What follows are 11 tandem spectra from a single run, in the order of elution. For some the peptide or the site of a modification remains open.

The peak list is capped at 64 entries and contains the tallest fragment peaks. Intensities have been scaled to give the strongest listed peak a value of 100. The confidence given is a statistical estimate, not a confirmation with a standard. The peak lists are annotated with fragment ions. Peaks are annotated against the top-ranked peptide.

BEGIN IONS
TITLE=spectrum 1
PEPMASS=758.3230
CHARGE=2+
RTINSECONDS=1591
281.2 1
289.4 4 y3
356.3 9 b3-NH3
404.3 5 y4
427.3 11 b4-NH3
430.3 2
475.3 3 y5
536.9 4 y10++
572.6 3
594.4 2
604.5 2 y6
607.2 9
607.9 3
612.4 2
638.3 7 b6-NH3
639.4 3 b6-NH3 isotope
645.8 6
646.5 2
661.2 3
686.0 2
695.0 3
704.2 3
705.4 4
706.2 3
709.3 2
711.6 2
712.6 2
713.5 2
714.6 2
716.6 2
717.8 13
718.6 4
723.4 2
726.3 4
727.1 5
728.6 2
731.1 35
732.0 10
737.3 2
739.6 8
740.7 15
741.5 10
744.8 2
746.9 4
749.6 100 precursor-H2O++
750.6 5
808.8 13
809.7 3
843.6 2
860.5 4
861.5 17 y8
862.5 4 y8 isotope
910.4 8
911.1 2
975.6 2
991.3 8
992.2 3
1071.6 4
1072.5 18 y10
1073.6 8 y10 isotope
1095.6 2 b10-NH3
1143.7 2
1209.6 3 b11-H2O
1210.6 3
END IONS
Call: QPM(+15.99)APNPC(+57.02)EAN(+0.98)GGR - 0.98
Backbone bonds with an ion: 6 of 13

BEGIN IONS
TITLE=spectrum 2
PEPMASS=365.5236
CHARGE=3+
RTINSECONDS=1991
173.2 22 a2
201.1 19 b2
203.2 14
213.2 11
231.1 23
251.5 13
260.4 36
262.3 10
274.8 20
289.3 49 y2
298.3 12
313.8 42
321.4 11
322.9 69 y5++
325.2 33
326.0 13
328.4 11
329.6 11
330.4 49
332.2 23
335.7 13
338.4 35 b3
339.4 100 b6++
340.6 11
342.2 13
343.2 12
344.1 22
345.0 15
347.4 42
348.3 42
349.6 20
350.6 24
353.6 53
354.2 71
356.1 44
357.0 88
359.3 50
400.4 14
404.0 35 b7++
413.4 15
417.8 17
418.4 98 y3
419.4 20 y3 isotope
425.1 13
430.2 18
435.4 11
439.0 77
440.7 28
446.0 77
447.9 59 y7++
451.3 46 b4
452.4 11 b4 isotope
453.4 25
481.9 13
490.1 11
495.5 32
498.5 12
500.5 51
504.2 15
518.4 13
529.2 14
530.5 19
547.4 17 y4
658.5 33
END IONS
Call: SLHIPEENR - 0.99
Backbone bonds with an ion: 6 of 8

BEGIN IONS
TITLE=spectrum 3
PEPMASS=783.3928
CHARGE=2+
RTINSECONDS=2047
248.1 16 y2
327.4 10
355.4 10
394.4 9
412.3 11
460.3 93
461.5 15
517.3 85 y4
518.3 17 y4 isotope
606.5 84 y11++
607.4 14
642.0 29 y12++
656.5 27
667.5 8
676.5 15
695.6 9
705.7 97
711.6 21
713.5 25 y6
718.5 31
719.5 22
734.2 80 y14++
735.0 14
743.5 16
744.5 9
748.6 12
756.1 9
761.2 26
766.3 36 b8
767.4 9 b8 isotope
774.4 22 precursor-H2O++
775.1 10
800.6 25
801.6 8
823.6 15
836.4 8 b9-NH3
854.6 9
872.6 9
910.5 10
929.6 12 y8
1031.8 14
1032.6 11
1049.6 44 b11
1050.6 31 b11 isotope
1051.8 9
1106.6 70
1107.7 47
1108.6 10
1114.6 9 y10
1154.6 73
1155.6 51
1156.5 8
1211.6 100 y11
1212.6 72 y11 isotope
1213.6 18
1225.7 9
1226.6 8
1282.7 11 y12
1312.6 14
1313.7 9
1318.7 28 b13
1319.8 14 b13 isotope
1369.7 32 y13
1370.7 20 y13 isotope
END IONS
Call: VPSAPGQESPVPD(+57.02)TK - 0.70

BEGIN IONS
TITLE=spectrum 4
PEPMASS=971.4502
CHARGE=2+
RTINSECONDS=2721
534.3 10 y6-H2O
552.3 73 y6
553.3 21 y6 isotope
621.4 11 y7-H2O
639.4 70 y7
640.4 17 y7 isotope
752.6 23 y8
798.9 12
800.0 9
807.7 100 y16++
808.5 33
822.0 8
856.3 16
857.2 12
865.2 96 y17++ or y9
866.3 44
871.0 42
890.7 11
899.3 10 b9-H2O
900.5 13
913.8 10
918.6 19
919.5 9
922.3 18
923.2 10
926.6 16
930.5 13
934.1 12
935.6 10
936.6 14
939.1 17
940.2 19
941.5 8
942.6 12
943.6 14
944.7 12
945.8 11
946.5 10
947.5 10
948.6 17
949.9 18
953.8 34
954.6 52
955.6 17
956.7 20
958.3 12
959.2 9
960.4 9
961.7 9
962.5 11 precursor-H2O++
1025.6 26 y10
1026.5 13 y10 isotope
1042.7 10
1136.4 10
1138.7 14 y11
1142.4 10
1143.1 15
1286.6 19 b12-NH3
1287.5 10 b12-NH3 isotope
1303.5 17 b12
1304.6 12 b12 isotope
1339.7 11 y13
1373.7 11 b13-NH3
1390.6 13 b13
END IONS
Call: VNN(+0.98)GGC(+57.02)SNLC(+57.02)LLSPGGGHK - 0.85; or VN(+0.98)NGGC(+57.02)SNLC(+57.02)LLSPGGGHK - 0.10
Too few site-determining ions to place the modification firmly.
Backbone bonds with an ion: 7 of 18

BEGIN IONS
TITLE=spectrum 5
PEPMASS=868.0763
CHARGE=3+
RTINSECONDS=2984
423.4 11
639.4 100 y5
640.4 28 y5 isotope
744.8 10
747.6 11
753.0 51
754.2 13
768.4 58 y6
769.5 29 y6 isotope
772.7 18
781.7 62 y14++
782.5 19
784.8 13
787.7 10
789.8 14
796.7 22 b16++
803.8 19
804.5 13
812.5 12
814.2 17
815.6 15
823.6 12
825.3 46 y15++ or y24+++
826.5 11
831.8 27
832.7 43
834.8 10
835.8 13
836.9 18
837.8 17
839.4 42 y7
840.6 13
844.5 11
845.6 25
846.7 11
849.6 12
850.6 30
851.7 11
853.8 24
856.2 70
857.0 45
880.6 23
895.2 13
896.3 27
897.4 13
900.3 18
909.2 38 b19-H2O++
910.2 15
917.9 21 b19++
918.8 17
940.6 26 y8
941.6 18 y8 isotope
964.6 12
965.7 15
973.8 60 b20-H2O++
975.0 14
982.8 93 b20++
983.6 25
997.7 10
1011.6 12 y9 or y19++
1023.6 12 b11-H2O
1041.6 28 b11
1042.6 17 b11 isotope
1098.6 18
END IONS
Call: ETAAAHQASSSPPID(+57.02)AATAEPYGFR - 0.25; or ETAAAH(+57.02)QASSSPPIDAATAEPYGFR - 0.05
Too few site-determining ions to place the modification firmly.

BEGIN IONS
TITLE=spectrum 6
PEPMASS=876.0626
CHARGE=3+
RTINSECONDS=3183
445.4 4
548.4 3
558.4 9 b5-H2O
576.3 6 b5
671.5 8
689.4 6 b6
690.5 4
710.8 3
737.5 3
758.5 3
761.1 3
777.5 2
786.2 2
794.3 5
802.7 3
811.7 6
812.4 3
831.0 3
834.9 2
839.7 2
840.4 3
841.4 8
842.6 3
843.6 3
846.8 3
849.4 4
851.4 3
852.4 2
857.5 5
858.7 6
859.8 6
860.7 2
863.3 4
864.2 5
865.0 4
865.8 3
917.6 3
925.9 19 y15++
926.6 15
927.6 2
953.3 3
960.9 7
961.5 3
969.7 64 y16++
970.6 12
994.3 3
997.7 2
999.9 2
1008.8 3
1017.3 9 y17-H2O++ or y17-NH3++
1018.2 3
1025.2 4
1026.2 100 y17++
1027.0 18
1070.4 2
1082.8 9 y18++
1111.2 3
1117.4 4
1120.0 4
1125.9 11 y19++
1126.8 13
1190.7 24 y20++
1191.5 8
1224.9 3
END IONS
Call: FVESILSN(+0.98)NTTDDHC(+57.02)QEFVNQK - 0.30; or FVESILSNN(+0.98)TTDDHC(+57.02)QEFVNQK - 0.20; or FVESILSNNTTDDHC(+57.02)QEFVN(+0.98)QK - 0.15; or FVESILSNNTTDDHC(+57.02)Q(+0.98)EFVNQK - 0.10
Too few site-determining ions to place the modification firmly.

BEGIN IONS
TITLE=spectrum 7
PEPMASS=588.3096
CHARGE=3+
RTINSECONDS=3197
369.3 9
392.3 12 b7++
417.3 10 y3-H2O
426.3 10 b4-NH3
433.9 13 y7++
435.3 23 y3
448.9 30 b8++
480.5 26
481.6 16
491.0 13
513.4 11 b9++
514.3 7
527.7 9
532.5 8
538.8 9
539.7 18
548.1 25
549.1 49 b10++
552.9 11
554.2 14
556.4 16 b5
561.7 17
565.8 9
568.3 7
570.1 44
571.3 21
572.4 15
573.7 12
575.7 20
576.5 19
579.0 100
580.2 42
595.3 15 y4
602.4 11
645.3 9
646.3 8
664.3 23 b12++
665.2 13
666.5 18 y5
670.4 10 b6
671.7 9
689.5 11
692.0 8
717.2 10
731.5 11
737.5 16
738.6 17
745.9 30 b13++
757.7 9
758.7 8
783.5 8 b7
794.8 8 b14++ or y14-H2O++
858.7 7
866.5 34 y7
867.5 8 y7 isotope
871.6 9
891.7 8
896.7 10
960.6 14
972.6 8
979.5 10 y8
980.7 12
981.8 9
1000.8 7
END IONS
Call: RTGQLNLIEAAC(+57.02)YPR picked at isotope +1 - 0.99
Backbone bonds with an ion: 9 of 14

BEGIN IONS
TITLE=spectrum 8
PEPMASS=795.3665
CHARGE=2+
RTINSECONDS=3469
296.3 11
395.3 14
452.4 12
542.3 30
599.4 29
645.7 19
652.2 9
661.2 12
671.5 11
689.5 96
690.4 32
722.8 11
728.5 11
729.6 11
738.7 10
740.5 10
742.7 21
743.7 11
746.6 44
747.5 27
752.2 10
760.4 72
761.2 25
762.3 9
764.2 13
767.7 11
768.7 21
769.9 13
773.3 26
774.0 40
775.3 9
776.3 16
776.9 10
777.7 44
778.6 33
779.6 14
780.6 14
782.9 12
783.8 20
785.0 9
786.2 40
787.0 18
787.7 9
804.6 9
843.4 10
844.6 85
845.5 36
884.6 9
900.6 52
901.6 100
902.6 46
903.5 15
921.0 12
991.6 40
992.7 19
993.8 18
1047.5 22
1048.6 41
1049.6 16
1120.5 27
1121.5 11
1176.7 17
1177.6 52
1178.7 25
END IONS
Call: not identified

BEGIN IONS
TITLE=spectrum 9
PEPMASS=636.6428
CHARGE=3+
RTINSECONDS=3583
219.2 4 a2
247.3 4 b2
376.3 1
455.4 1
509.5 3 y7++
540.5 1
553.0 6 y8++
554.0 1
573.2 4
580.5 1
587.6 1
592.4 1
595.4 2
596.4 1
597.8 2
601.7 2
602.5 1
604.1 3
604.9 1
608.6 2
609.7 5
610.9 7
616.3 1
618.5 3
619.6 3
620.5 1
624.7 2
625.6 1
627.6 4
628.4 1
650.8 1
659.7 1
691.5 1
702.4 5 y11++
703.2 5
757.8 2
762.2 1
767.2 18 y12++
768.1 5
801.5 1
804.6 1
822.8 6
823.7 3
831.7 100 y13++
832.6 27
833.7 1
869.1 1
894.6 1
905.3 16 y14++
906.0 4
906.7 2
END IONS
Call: VFEEDALSWE(+57.02)DKLNR - 0.25; or VFEED(+57.02)ALSWEDKLNR - 0.20; or VFEEDALSWEDK(+57.02)LNR - 0.10; or VFEEDALSWED(+57.02)KLNR - 0.10
Too few site-determining ions to place the modification firmly.

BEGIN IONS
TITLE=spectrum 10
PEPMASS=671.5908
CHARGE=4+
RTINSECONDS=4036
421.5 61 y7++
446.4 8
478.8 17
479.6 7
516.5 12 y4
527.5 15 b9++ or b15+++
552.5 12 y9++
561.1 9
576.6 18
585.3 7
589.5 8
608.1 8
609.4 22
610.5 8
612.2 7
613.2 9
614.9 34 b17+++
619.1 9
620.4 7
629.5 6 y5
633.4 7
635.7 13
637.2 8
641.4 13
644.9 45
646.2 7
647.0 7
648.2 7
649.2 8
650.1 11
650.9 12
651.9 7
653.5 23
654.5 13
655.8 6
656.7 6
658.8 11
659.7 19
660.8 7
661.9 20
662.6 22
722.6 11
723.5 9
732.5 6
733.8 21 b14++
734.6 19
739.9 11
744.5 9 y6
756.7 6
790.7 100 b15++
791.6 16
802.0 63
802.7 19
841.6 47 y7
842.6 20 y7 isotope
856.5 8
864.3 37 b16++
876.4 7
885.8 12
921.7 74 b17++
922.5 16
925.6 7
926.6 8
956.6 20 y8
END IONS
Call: FIHM(+15.99)SQGHVVAAGDLFDPDIEVLR picked at isotope +1 - 0.98
Backbone bonds with an ion: 7 of 23

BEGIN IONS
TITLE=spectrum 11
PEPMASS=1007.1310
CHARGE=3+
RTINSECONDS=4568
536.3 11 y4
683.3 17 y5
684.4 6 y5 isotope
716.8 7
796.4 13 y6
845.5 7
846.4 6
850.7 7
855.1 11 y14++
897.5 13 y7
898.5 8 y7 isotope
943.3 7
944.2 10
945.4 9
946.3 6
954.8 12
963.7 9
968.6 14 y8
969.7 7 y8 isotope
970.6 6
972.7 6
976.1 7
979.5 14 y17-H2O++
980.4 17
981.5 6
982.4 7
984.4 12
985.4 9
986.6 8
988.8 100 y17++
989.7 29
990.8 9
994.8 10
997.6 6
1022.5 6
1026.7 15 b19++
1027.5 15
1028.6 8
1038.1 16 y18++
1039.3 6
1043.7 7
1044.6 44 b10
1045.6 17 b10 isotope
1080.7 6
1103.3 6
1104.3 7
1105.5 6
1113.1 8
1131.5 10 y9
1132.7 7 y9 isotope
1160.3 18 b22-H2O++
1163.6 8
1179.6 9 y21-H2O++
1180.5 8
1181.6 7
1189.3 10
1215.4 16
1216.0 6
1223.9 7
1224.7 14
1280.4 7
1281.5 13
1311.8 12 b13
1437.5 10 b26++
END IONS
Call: MNTLLAN(+0.98)GEVPGLFEGDEYATLM(+15.99)TQC(+57.02)K - 0.75; or MN(+0.98)TLLANGEVPGLFEGDEYATLM(+15.99)TQC(+57.02)K - 0.05
Too few site-determining ions to place the modification firmly.

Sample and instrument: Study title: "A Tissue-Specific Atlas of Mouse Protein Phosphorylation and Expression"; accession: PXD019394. The sample is from Mus musculus. Protease for the digest: trypsin. The spectra come from LTQ Orbitrap, and fragmentation was by CID. The fragment scans are low resolution (about ±0.5 m/z).